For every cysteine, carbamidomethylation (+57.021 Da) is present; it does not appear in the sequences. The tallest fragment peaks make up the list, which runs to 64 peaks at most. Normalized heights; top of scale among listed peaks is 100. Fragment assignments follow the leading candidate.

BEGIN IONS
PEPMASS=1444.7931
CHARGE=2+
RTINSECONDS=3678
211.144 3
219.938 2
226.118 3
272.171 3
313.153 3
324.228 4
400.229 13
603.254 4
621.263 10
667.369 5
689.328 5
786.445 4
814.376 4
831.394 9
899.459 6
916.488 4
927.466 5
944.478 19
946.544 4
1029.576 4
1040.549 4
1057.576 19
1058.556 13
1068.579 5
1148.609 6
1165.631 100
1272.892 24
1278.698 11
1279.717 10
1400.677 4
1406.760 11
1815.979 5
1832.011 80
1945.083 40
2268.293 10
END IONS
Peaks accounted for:
mz,ion
272.171,y2 +PR
400.229,y4 +GA
786.445,y8
1068.579,y11 +PGQ
1165.631,y12 +P
1278.698,y13 +L
1406.760,y14 +Q
1832.011,y18
916.488,y18++
1945.083,y19 +L
1029.576,y20++ +I
2268.293,y22 +PL
621.263,b6
831.394,b8 +PL
944.478,b9 +I
1057.576,b10 +L
1148.609,y12-NH3
603.254,b6-H2O
814.376,b8-NH3
927.466,b9-NH3
1040.549,b10-NH3
211.144,int. PL
226.118,int. QP
324.228,int. PLI
Sequences that fit: {"YGSGQQPLILPQSIQLPPGQSLSVGAPR": 0.90}
Calculated mass: 2887.5556 Da | Share of listed intensity explained: 82% | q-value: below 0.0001 | Protein match: Protein PRRC2B (PRRC2B, Q5JSZ5) | Organism: Homo sapiens | Neutral mass: 2887.572 Da | Stretches of unproven order: Y1-Q6, P7-L8, P11-I14, P18-Q20, S21-V24, G25-A26, P27-R28

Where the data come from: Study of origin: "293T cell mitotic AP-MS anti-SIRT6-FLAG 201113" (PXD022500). Biological source: Homo sapiens. Experimental condition: strain: HEK293T; material: cells; treatment: paclitaxel (mitotic arrest); time: mitosis; medium: DMEM with 10% fetal bovine serum; extract: anti-FLAG immunoprecipitation, in-gel digest. The digestion used trypsin. Instrument: Q Exactive HF, HCD.